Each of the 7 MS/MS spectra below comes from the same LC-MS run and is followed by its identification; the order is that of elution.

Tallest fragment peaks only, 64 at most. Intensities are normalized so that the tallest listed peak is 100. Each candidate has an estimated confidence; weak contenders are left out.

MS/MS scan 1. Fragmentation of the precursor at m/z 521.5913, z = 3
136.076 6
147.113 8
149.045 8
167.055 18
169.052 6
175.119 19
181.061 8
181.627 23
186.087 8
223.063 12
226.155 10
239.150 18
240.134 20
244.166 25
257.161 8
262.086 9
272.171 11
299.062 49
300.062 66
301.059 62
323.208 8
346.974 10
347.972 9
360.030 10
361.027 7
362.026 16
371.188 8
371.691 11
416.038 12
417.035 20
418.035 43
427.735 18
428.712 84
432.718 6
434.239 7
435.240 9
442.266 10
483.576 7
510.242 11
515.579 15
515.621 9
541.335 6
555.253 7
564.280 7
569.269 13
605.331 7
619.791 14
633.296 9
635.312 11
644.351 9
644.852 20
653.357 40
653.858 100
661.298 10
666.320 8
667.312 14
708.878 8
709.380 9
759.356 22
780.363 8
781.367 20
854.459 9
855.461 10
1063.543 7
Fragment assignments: 147.113 is y(1); 432.718 is y(7)++; 483.576 is y(13)+++; 515.579 is parent-H2O+++; 569.269 is y(10)++; 619.791 is y(11)++
Sequences that fit:
* NPLTSADEHNIHSK (fairly high)
Chemical formula: C65H103N21O24 | Matched intensity: 6% | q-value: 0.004

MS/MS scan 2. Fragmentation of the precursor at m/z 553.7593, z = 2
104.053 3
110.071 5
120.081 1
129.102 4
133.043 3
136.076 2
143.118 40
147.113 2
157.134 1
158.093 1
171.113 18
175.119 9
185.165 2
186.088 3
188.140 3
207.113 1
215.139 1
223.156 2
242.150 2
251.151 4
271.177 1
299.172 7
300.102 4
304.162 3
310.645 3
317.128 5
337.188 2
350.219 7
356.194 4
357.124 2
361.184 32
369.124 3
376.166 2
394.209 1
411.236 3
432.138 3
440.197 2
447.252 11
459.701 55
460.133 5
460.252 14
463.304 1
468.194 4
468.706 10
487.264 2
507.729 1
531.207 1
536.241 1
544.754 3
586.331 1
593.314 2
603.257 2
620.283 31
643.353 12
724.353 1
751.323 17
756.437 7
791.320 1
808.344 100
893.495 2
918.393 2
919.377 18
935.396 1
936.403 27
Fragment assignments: 104.053 is immonium M; 133.043 is immonium C(cam); 143.118 is a(2); 158.093 is y(1)-NH3; 171.113 is b(2); 175.119 is y(1); 186.088 is int. QG; 242.150 is int. LQ; 271.177 is a(3); 299.172 is b(3); 304.162 is y(2); 310.645 is y(5)++; 317.128 is int. QGM; 356.194 is b(4); 361.184 is y(3); 376.166 is y(6)++; 459.701 is y(8)-H2O++; 460.252 is y(4); 468.706 is y(8)++; 544.754 is parent-H2O++; 603.257 is y(5)-NH3; 620.283 is y(5); 751.323 is y(6); 791.320 is y(7)-NH3; 808.344 is y(7); 918.393 is y(8)-H2O; 919.377 is y(8)-NH3; 936.403 is y(8)
Sequences that fit:
* GLQGMC[Carbamidomethyl]VGER (high)
Chemical formula: C43H75N15O15S2 | Matched intensity: 79% | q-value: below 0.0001 | Source protein: peptidylprolyl isomerase (Fkbp10, G3HLV1)

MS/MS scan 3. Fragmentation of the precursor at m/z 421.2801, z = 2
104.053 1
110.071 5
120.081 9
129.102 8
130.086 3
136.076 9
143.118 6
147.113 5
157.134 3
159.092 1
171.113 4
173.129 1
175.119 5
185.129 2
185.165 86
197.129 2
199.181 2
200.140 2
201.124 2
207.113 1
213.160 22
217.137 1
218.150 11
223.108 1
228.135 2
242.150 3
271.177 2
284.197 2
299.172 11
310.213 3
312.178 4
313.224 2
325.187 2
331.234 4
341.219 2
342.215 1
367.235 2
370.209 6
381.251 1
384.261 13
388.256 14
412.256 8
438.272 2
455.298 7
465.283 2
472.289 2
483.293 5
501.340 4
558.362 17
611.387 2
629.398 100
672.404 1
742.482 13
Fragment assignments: 129.102 is y(1)-H2O; 130.086 is y(1)-NH3; 143.118 is int. GI-CO; 147.113 is y(1); 157.134 is int. IA-CO; 171.113 is int. GI; 185.129 is int. IA; 185.165 is a(2); 200.140 is y(2)-H2O; 201.124 is y(2)-NH3; 213.160 is b(2); 218.150 is y(2); 228.135 is int. GIG; 242.150 is int. IAG; 284.197 is b(3); 299.172 is int. AGIG; 313.224 is y(3)-H2O; 331.234 is y(3); 341.219 is b(4); 388.256 is y(4); 501.340 is y(5); 558.362 is y(6); 629.398 is y(7); 742.482 is y(8)
Sequences that fit:
* VIAGIGLAK (high)
Chemical formula: C39H72N10O10 | Matched intensity: 76% | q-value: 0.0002

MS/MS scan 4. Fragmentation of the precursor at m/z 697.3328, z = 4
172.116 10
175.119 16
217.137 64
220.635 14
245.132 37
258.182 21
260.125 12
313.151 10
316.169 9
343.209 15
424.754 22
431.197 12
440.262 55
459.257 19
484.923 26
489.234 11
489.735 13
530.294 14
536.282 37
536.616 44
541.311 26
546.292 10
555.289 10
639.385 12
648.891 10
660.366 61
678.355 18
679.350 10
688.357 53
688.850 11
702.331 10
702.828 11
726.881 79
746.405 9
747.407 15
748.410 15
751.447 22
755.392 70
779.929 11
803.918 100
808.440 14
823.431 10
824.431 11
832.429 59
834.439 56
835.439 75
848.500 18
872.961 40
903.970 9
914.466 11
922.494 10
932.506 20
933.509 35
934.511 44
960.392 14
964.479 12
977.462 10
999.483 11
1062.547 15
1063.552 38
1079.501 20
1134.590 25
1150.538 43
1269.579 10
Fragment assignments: 175.119 is y(1); 484.923 is y(12)+++; 536.282 is y(14)+++; 536.616 is y(14)+++ isotope; 555.289 is y(15)+++; 678.355 is y(11)++; 726.881 is y(12)++; 755.392 is y(13)++; 803.918 is y(14)++; 823.431 is y(15)-H2O++; 832.429 is y(15)++; 960.392 is b(8); 999.483 is y(8)
Sequences that fit:
* EKETNDENYGPGPSLRPPNVAC[Carbamidomethyl]WR (fairly high)
Chemical formula: C119H180N36O40S | Matched intensity: 30% | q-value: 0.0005 | Source protein: Protein PRRC2C isoform X2 (Prrc2c, A0A9J7JSD1)
Apparently also in the isolation window: TGTAEVSSILEER, 2+, precursor 696.36. Ions: 260.125 is b(3); 546.292 is y(4); 746.405 is y(6); 932.506 is y(8)

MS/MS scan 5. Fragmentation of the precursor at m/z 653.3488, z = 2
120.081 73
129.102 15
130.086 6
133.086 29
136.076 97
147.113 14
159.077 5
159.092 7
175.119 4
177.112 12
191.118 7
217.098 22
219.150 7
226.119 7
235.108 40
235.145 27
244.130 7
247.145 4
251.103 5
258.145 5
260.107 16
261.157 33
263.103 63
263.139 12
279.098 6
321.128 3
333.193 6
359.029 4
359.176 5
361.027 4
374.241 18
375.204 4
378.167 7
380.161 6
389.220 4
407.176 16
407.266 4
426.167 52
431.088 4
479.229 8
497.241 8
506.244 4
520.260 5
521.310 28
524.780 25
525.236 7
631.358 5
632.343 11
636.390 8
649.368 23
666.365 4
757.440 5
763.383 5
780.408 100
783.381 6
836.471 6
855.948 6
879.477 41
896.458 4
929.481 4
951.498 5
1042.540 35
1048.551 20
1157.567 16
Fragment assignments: 120.081 is immonium F; 129.102 is y(1)-H2O; 130.086 is y(1)-NH3; 147.113 is y(1); 159.077 is b(2); 258.145 is b(3); 407.266 is y(3); 524.780 is y(9)++; 666.365 is y(5); 836.471 is y(7); 951.498 is y(8); 1048.551 is y(9)
Sequences that fit:
* TGVPDGIMQFIK (high)
Chemical formula: C59H96N14O17S | Matched intensity: 17% | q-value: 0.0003

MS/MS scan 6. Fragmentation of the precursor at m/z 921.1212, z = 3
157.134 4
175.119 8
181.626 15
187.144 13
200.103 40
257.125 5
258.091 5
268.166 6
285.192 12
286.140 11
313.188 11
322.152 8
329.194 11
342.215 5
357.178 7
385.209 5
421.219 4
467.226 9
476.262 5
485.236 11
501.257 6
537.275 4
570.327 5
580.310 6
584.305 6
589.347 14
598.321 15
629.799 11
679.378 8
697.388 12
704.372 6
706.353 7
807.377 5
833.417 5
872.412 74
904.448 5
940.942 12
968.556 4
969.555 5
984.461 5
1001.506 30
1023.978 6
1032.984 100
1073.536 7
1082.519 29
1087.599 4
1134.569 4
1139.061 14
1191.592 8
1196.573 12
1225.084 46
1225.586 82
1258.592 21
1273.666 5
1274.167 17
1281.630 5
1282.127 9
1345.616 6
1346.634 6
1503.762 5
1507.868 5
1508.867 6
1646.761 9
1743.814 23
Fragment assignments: 175.119 is y(1); 200.103 is b(3); 258.091 is int. PC[Carbamidomethyl]; 285.192 is a(4); 286.140 is int. LGD; 313.188 is b(4); 322.152 is int. PSH; 329.194 is y(3); 357.178 is int. ALGD; 385.209 is int. GDLV; 421.219 is int. VPSH; 467.226 is b(6)-H2O; 476.262 is y(4); 485.236 is b(6); 501.257 is y(9)++; 570.327 is a(7); 580.310 is b(7)-H2O; 589.347 is y(5); 598.321 is b(7); 629.799 is y(11)++; 679.378 is b(8)-H2O; 697.388 is b(8); 704.372 is y(6); 833.417 is y(7); 872.412 is y(16)++; 904.448 is y(8); 940.942 is y(17)++; 984.461 is y(18)++; 1001.506 is y(9); 1023.978 is y(19)-H2O++; 1032.984 is y(19)++; 1082.519 is y(20)++; 1139.061 is y(21)++; 1196.573 is y(22)++; 1225.084 is y(23)++; 1225.586 is y(23)++ isotope; 1258.592 is y(11); 1281.630 is y(24)++; 1282.127 is y(24)++ isotope; 1345.616 is y(12); 1503.762 is b(16); 1646.761 is y(15); 1743.814 is y(16)
Sequences that fit:
* GAALGDLVPSHPPGFSPC[Carbamidomethyl]PAEDLFPGR (high)
Chemical formula: C124H185N33O37S | Matched intensity: 84% | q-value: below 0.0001

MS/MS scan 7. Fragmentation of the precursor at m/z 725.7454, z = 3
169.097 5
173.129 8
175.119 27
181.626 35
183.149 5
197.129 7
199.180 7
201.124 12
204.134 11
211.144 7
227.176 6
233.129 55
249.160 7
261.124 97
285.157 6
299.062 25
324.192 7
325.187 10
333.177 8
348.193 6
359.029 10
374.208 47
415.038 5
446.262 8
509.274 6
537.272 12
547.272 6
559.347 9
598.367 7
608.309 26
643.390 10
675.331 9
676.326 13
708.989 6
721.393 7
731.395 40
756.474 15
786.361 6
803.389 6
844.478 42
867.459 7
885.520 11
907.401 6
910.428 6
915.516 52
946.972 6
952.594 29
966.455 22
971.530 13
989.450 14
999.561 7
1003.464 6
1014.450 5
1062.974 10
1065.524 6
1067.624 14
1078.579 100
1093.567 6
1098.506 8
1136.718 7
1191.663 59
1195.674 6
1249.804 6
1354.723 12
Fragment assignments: 175.119 is y(1); 285.157 is a(3); 537.272 is b(6)-NH3; 643.390 is y(6); 756.474 is y(7); 867.459 is b(9); 952.594 is y(9); 1067.624 is y(10); 1195.674 is y(11)
Sequences that fit:
* QSPGALLEALQDPVLALQGVR (fairly high)
Chemical formula: C96H163N27O30 | Matched intensity: 12% | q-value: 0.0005 | Source protein: Ras GTPase-activating-like protein IQGAP3 isoform X1 (Iqgap3, A0A9J7J4X4)
Apparently also in the isolation window: VSVLDYLSYAVYQQGDLDK, 3+, precursor 726.03. Ions: 547.272 is y(5); 675.331 is y(6); 803.389 is y(7); 966.455 is y(8); 1065.524 is y(9)

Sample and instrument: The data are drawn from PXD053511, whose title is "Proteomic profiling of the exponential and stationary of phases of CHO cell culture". Species sampled: Cricetulus griseus. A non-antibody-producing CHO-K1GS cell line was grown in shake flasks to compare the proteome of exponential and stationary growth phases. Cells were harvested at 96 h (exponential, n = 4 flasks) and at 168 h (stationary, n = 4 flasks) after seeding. Experimental condition: strain: CHO-K1GS (non-antibody producing); material: cell pellet; medium: CD FortiCHO with 4 mM L-glutamine; treatment: cycloheximide before harvest; dose: 100 µg/ml for 5 min; time: 96 h (exponential phase). Enzyme: trypsin. Instrument = Orbitrap Eclipse; fragmentation = HCD.